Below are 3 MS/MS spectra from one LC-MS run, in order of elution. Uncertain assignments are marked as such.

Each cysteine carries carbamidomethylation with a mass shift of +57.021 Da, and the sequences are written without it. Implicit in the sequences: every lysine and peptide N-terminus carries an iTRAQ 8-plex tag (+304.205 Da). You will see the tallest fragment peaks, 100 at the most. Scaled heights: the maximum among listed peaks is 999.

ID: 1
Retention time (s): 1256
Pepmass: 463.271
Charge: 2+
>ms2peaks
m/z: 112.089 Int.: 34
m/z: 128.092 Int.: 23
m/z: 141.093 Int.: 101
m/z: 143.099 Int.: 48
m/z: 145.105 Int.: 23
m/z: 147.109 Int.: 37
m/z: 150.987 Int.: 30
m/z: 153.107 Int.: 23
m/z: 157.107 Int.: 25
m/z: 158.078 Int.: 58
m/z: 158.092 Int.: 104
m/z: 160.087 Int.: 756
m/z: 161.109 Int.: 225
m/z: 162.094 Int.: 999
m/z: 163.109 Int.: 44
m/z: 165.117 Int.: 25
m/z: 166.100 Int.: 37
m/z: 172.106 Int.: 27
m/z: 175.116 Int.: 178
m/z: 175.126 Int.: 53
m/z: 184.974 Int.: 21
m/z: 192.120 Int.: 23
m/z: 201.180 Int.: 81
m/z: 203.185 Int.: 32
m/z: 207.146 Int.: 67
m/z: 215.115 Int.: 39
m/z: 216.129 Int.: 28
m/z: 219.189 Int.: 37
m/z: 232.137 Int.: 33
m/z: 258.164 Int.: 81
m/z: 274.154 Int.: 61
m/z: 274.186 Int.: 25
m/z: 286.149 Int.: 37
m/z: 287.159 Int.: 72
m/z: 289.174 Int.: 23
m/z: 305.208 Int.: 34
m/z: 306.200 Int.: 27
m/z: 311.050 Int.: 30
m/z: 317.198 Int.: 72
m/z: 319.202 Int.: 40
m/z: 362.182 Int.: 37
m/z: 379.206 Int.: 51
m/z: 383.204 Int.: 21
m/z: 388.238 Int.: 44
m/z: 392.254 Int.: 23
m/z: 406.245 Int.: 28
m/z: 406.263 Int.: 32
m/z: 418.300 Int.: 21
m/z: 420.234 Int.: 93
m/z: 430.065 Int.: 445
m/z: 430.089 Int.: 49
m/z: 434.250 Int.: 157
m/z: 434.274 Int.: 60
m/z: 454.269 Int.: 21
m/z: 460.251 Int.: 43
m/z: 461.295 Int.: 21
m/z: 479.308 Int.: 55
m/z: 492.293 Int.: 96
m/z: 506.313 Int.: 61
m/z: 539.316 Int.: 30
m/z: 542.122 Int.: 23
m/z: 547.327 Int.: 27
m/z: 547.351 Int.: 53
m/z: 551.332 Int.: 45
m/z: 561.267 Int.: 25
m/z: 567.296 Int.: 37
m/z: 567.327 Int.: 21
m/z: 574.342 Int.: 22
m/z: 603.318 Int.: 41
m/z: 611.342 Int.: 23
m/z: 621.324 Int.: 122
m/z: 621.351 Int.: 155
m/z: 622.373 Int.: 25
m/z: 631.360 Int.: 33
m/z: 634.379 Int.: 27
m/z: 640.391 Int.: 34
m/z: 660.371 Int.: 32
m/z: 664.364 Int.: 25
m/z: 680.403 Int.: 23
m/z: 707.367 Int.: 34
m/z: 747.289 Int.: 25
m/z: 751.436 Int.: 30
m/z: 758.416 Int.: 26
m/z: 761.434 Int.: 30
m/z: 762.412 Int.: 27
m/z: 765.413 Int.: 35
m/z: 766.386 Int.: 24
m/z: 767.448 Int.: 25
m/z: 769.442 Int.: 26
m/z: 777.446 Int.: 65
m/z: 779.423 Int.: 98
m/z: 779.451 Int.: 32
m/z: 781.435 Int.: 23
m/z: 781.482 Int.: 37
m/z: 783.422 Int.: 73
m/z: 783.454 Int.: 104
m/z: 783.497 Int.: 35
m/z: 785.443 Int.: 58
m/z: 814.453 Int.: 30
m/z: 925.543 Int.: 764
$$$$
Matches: not identified

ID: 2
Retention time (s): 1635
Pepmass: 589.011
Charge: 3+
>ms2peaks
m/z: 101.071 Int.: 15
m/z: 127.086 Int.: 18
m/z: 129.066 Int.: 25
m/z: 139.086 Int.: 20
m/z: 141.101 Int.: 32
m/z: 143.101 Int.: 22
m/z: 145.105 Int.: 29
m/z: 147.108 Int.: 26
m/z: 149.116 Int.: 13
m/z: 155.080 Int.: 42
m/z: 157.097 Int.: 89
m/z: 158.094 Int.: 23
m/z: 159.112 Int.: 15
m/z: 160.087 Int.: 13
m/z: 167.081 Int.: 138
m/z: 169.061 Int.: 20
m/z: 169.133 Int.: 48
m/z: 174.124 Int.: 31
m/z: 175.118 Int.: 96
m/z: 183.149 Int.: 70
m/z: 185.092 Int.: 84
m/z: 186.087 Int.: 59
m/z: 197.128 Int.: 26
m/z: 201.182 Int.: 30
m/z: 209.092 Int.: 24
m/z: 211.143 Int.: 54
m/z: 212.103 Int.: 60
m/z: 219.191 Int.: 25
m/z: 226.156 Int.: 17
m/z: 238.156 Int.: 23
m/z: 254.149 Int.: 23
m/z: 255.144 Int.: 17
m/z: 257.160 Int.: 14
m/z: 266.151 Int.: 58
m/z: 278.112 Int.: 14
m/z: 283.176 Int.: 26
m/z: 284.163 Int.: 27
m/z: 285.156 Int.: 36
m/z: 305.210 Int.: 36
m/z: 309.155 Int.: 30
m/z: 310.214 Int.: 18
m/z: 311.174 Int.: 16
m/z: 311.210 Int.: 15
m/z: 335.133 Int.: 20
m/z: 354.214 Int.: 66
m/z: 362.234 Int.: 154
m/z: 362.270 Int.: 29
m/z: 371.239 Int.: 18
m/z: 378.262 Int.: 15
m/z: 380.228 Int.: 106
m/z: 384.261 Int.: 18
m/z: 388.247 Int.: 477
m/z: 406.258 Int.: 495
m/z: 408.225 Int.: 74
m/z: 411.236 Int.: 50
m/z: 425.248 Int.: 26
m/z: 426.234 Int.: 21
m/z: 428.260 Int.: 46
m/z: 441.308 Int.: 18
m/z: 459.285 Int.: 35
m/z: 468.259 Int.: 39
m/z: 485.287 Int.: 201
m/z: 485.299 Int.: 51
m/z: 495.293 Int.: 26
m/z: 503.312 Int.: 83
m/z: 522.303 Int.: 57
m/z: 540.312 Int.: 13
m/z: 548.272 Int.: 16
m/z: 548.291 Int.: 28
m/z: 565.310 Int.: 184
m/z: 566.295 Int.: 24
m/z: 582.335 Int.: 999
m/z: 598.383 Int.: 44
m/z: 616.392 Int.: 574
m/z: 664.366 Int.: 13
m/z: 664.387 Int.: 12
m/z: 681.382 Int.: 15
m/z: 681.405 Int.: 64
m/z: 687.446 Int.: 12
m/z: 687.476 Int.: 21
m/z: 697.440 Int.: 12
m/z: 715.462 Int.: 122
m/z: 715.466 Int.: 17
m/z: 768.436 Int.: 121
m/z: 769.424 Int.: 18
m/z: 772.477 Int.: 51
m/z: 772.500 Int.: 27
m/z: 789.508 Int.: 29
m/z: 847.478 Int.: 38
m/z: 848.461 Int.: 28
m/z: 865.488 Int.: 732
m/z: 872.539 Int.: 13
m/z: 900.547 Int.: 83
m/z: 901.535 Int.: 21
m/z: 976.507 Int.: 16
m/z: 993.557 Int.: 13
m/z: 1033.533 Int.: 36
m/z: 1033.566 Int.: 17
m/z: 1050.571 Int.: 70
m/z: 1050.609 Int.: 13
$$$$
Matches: none found

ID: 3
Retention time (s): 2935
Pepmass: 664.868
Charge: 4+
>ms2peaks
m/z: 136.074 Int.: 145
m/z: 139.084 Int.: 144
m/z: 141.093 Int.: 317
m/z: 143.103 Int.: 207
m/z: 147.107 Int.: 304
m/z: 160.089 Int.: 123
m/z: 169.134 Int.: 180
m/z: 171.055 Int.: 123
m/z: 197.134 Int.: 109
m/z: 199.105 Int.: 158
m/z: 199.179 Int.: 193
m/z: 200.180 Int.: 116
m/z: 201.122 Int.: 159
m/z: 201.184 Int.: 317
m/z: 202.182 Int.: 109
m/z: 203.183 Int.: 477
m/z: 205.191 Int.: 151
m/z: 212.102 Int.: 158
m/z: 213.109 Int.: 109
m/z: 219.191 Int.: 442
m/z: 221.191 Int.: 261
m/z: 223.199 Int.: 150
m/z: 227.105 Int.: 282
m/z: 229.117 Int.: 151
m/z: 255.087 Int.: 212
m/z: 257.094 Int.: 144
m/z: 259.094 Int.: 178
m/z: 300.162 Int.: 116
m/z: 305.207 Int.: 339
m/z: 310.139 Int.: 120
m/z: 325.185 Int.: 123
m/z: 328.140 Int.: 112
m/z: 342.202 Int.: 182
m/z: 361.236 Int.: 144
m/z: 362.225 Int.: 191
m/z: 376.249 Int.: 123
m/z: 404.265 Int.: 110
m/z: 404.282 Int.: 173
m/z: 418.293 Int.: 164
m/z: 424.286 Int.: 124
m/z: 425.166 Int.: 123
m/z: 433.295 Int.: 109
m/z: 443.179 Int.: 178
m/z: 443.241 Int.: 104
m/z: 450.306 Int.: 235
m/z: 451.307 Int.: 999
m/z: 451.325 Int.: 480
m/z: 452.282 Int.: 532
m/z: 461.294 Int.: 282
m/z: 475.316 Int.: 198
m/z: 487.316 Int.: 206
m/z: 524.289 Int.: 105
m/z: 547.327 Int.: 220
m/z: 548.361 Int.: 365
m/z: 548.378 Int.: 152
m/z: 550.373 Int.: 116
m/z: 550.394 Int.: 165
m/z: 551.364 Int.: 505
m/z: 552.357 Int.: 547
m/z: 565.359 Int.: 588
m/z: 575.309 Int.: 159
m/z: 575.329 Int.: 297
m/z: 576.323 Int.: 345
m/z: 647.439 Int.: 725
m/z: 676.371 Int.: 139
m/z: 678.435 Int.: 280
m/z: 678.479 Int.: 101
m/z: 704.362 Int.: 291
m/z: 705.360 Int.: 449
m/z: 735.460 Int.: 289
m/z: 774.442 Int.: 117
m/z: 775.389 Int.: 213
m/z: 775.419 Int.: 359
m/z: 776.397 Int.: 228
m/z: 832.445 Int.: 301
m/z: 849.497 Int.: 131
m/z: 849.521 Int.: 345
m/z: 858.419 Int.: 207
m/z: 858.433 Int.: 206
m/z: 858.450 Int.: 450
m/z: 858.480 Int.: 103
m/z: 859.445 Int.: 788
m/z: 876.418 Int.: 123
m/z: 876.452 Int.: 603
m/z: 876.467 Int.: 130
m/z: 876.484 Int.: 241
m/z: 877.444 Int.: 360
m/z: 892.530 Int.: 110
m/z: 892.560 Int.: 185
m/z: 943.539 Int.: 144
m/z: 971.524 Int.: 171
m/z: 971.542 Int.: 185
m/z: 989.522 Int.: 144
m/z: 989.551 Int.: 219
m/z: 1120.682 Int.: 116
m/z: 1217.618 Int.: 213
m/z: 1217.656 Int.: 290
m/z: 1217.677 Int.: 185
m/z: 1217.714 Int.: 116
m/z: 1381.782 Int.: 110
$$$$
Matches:
1. FLLGNLTGFNPETDSVPVK (confidence 85%)
2. other (confidence 15%)
Explained peaks: 647.439 [y3], 565.359 [b2], 452.282 [b1], 451.325 [y1], 849.521 [b5], 735.460 [b4], 550.394 [y2], 424.286 [a1], 1120.682 [b8], 1381.782 [b10]

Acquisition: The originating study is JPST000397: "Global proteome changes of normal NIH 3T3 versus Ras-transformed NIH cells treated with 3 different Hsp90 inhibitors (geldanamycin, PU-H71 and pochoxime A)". The sample was sourced from Mus musculus. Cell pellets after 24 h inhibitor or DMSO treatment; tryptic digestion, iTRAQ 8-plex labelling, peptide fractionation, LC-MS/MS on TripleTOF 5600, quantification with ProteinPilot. Sample details: material: cultured fibroblast cells; time: 24 h treatment; medium: DMEM with 10% fetal bovine serum; mixed in run: normal NIH-3T3 and Ras-transformed NIH-3T3 cells treated with vehicle (DMSO), geldanamycin, PU-H71 or pochoxime A. The digest was prepared with trypsin. Acquisition instrument: TripleTOF 5600.